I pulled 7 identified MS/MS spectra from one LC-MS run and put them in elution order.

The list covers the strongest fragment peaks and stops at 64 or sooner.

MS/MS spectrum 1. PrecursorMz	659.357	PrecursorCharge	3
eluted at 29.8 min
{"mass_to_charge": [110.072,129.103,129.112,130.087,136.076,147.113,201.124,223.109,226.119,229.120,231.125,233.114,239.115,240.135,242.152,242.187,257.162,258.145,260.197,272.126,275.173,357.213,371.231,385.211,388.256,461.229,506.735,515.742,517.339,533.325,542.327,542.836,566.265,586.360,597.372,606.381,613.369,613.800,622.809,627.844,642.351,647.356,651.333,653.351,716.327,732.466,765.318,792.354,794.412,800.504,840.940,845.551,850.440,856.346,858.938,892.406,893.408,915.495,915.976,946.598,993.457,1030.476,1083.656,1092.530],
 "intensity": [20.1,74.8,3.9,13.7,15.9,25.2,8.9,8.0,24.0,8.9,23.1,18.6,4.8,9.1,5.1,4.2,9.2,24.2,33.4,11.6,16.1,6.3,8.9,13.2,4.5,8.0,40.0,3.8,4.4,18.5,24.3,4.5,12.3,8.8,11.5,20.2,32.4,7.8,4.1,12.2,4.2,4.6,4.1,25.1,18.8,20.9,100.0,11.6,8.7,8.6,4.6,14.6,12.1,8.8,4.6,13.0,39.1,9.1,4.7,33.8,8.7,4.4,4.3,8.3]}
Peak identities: 147.113 [y(1)], 260.197 [y(2)], 517.339 [y(4)], 732.466 [y(6)], 845.551 [y(7)], 946.598 [y(8)], 1083.656 [y(9)], 542.327 [y(9)++], 606.381 [y(10)++], 765.318 [b(7)], 893.408 [b(8)], 1030.476 [b(9)], 515.742 [b(9)++], 566.265 [b(10)++], 622.809 [b(11)++], 794.412 [b(14)++], 858.938 [b(15)++], 915.495 [b(16)++], 129.103 [y(1)-H2O], 130.087 [y(1)-NH3], 242.187 [y(2)-H2O], 371.231 [y(3)-H2O], 533.325 [y(9)-H2O++], 597.372 [y(10)-H2O++], 506.735 [b(9)-H2O++], 613.800 [b(11)-H2O++], 850.440 [b(15)-NH3++], 223.109 [a(2)], 653.351 [p-H2O+++], 201.124 [internal LS], 239.115 [internal HT], 240.135 [internal KE-H2O], 258.145 [internal KE], 110.072 [imm. H], 136.076 [imm. Y]
Interpretation: YSGREGDKHTLSKKELK
Confidence in the match: confident, 99%
Formula: C85H142N26O28
Measured neutral mass: 1975.049 Da
Order not shown by the fragments: Y1-D7, S12-K13

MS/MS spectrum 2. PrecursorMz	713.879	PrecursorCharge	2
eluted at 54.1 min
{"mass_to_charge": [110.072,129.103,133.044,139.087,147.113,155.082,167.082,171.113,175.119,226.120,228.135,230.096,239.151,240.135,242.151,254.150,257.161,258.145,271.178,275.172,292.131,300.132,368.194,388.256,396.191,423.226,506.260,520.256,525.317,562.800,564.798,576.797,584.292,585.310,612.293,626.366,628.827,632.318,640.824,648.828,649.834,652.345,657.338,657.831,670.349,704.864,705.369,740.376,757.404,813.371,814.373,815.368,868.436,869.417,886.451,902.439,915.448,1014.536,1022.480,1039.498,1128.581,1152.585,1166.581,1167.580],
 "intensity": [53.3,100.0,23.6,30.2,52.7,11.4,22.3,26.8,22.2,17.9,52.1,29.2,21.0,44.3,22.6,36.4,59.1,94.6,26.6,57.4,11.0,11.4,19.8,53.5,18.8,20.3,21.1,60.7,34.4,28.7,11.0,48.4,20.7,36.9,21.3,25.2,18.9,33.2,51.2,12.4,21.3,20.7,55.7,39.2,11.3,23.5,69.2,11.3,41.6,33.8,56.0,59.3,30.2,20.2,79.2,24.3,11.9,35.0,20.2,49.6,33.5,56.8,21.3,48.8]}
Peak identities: 147.113 [y(1)], 275.172 [y(2)], 388.256 [y(3)], 525.317 [y(4)], 626.366 [y(5)], 757.404 [y(6)], 886.451 [y(7)], 1014.536 [y(8)], 1128.581 [y(9)], 564.798 [y(9)++], 628.827 [y(11)++], 657.338 [y(12)++], 171.113 [b(2)], 228.135 [b(3)], 670.349 [b(7)], 902.439 [b(9)], 1039.498 [b(10)], 520.256 [b(10)++], 1152.585 [b(11)], 576.797 [b(11)++], 640.824 [b(12)++], 129.103 [y(1)-H2O], 257.161 [y(2)-H2O], 258.145 [y(2)-NH3], 740.376 [y(6)-NH3], 868.436 [y(7)-H2O], 869.417 [y(7)-NH3], 648.828 [y(12)-NH3++], 396.191 [b(5)-NH3], 652.345 [b(7)-H2O], 1022.480 [b(10)-NH3], 632.318 [b(12)-NH3++], 704.864 [p-H2O++], 705.369 [p-NH3++], 242.151 [internal LQ], 300.132 [internal GGAN], 110.072 [imm. H]
Interpretation: LGGANKEMTHLQK
Confidence in the match: confident, 99%
Formula: C60H103N19O19S
Measured neutral mass: 1425.743 Da
Order not shown by the fragments: none

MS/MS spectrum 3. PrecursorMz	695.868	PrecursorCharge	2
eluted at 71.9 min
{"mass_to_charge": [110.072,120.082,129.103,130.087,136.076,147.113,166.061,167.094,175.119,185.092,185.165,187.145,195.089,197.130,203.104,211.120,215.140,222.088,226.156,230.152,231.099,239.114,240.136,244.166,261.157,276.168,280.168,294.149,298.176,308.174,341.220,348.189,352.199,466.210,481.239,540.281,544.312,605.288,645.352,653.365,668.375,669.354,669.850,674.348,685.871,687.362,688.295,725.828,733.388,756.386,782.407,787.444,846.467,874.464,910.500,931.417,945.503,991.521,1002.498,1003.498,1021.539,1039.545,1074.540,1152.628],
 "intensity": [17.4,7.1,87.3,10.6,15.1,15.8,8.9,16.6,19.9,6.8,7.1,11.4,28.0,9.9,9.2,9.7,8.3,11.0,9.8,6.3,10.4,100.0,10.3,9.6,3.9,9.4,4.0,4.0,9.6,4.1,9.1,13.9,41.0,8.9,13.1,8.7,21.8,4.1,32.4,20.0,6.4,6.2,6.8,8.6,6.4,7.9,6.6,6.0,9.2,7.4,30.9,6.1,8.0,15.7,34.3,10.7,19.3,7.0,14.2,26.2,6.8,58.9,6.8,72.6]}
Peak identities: 175.119 [y(1)], 540.281 [y(4)], 653.365 [y(5)], 782.407 [y(6)], 910.500 [y(7)], 1039.545 [y(8)], 1152.628 [y(9)], 645.352 [y(10)++], 239.114 [b(2)], 352.199 [b(3)], 481.239 [b(4)], 1021.539 [y(8)-H2O], 211.120 [a(2)], 687.362 [p-NH3++], 185.092 [internal TT-H2O], 187.145 [internal IT-CO], 197.130 [internal IT-H2O], 203.104 [internal TT], 215.140 [internal IT], 110.072 [imm. H], 136.076 [imm. Y]
Interpretation: THLEKEITTYR
Confidence in the match: confident, 99%
Formula: C61H99N17O20
Measured neutral mass: 1389.721 Da
Order not shown by the fragments: T8-Y10

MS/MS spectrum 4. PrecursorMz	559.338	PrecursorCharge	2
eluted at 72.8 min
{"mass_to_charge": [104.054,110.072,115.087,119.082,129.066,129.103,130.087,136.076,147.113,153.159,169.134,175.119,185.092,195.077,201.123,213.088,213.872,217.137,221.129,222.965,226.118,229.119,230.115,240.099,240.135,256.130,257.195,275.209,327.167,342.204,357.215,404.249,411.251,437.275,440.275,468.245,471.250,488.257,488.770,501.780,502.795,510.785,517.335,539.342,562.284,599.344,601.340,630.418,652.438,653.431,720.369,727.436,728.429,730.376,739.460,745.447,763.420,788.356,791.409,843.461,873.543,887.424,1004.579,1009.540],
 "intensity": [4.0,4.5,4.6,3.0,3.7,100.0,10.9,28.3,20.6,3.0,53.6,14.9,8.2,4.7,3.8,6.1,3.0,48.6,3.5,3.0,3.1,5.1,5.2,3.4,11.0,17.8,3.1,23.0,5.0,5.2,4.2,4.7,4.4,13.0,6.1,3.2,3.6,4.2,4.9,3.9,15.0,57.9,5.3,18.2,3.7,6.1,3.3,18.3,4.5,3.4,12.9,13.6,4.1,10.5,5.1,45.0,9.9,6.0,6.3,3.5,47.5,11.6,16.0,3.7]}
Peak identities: 147.113 [y(1)], 275.209 [y(2)], 404.249 [y(3)], 517.335 [y(4)], 630.418 [y(5)], 745.447 [y(6)], 873.543 [y(7)], 437.275 [y(7)++], 1004.579 [y(8)], 502.795 [y(8)++], 488.257 [b(4)], 601.340 [b(5)], 843.461 [b(7)], 129.103 [y(1)-H2O], 130.087 [y(1)-NH3], 727.436 [y(6)-H2O], 728.429 [y(6)-NH3], 217.137 [a(2)], 342.204 [internal DIL], 357.215 [internal KDI], 104.054 [imm. M]
Interpretation: IMKDILEKK
Confidence in the match: confident, 99%
Formula: C50H92N12O14S
Measured neutral mass: 1116.661 Da
Order not shown by the fragments: none

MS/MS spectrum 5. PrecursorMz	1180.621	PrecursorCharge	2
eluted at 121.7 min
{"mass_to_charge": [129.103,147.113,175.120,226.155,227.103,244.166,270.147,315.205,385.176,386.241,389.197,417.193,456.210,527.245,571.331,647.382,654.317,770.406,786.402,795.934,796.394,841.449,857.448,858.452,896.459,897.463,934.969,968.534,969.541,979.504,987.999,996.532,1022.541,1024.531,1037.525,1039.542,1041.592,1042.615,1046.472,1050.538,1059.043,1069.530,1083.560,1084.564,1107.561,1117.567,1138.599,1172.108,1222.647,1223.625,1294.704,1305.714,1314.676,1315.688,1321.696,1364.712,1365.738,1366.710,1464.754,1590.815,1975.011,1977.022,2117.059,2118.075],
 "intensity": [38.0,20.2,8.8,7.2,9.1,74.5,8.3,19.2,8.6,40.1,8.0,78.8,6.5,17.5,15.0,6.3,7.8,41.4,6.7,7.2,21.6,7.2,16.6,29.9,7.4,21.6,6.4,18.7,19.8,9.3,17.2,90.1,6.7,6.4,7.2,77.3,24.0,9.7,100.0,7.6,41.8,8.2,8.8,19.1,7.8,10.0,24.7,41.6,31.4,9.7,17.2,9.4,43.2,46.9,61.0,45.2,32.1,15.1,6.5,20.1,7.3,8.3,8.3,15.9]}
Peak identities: 147.113 [y(1)], 244.166 [y(2)], 315.205 [y(3)], 386.241 [y(4)], 770.406 [y(8)], 841.449 [y(9)], 1039.542 [y(11)], 1138.599 [y(12)], 1364.712 [y(14)], 417.193 [b(3)], 897.463 [b(8)], 996.532 [b(9)], 1222.647 [b(11)], 1321.696 [b(12)], 1590.815 [b(15)], 795.934 [b(15)++], 1975.011 [b(19)], 987.999 [b(19)++], 2117.059 [b(21)], 1059.043 [b(21)++], 1107.561 [b(22)++], 129.103 [y(1)-H2O], 226.155 [y(2)-H2O], 979.504 [b(9)-NH3], 1050.538 [b(21)-NH3++], 389.197 [a(3)], 968.534 [a(9)], 1172.108 [p-NH3++], 227.103 [internal EP], 270.147 [internal PTA], 385.176 [internal PATD], 456.210 [internal PATDA], 527.245 [internal PATDAA], 969.541 [a(9) isotope], 2118.075 [b(21) isotope]
Interpretation: RMEPPASKVPEVPTAPATDAAPK
Confidence in the match: confident, 99%
Formula: C103H170N28O33S
Measured neutral mass: 2359.227 Da
Order not shown by the fragments: R1-E3, P4-K8, P10-E11, P13-T14, P16-D19

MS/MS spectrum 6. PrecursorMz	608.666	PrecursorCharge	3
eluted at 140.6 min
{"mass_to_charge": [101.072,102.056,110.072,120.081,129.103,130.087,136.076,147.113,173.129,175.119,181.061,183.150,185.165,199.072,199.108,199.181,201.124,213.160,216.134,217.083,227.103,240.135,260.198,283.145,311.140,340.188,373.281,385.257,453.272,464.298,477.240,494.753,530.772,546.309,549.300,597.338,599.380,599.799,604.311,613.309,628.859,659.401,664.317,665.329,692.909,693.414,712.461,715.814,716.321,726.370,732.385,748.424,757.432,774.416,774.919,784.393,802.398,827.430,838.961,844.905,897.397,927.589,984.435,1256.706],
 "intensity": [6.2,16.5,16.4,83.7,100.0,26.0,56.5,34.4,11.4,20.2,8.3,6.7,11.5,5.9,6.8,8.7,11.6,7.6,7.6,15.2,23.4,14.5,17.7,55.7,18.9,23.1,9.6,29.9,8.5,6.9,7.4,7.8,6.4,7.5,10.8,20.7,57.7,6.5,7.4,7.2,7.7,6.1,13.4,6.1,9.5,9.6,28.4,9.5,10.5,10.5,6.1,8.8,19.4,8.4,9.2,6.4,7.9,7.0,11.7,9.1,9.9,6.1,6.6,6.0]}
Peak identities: 147.113 [y(1)], 260.198 [y(2)], 373.281 [y(3)], 599.380 [y(5)], 712.461 [y(6)], 927.589 [y(8)], 464.298 [y(8)++], 1256.706 [y(11)], 628.859 [y(11)++], 692.909 [y(12)++], 757.432 [y(13)++], 838.961 [y(14)++], 311.140 [b(2)], 897.397 [b(7)], 984.435 [b(8)], 613.309 [b(10)++], 129.103 [y(1)-H2O], 130.087 [y(1)-NH3], 748.424 [y(13)-H2O++], 604.311 [b(10)-H2O++], 283.145 [a(2)], 199.072 [internal ES-H2O], 199.108 [internal PE-CO], 216.134 [internal SK], 217.083 [internal ES], 227.103 [internal PE], 340.188 [internal LPE], 453.272 [internal LPEI], 102.056 [imm. E], 120.081 [imm. F], 136.076 [imm. Y], 693.414 [y(12)++ isotope]
Interpretation: FYEKAEESKLPEILK
Confidence in the match: confident, 99%
Formula: C85H134N18O26
Measured neutral mass: 1822.976 Da
Order not shown by the fragments: A5-E7, P11-E12

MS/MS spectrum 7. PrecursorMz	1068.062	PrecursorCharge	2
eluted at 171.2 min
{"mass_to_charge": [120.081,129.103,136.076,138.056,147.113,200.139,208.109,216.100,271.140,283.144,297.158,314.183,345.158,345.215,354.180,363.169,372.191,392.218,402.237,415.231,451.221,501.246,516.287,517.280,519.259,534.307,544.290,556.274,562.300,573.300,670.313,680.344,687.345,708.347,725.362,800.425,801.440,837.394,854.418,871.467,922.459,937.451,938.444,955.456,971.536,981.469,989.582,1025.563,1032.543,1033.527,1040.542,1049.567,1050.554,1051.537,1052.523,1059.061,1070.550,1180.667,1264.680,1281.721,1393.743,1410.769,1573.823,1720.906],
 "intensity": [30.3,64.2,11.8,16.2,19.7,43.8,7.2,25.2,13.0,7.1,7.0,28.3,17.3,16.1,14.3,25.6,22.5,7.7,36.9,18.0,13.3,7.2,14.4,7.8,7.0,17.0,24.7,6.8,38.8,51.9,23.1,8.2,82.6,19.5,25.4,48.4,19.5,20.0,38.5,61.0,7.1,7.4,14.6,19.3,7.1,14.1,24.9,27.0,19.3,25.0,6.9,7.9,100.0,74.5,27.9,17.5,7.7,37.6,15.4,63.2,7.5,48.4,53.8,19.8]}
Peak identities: 147.113 [y(1)], 345.215 [y(3)], 402.237 [y(4)], 516.287 [y(5)], 573.300 [y(6)], 687.345 [y(7)], 800.425 [y(8)], 871.467 [y(9)], 1180.667 [y(12)], 1281.721 [y(13)], 1410.769 [y(14)], 1573.823 [y(15)], 1720.906 [y(16)], 1032.543 [y(19)++], 200.139 [b(2)], 314.183 [b(3)], 415.231 [b(4)], 562.300 [b(5)], 725.362 [b(6)], 854.418 [b(7)], 955.456 [b(8)], 1264.680 [b(11)], 129.103 [y(1)-H2O], 556.274 [y(6)-NH3], 670.313 [y(7)-NH3], 1049.567 [y(11)-H2O], 1050.554 [y(11)-NH3], 1393.743 [y(14)-NH3], 297.158 [b(3)-NH3], 544.290 [b(5)-H2O], 708.347 [b(6)-NH3], 837.394 [b(7)-NH3], 937.451 [b(8)-H2O], 534.307 [a(5)], 1059.061 [p-H2O++], 216.100 [internal NT], 345.158 [internal NTF-H2O], 363.169 [internal NTF], 120.081 [imm. F], 136.076 [imm. Y]
Interpretation: AKNTFYETLPVAINGNGPTK
Confidence in the match: confident, 98%
Formula: C96H151N25O30
Measured neutral mass: 2134.109 Da
Order not shown by the fragments: L9-V11, P18-T19

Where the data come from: The sample was obtained from Homo sapiens. Sample details: material: cell line; strain: PEO1. The proteins had been digested by trypsin. Fragmentation was done with HCD.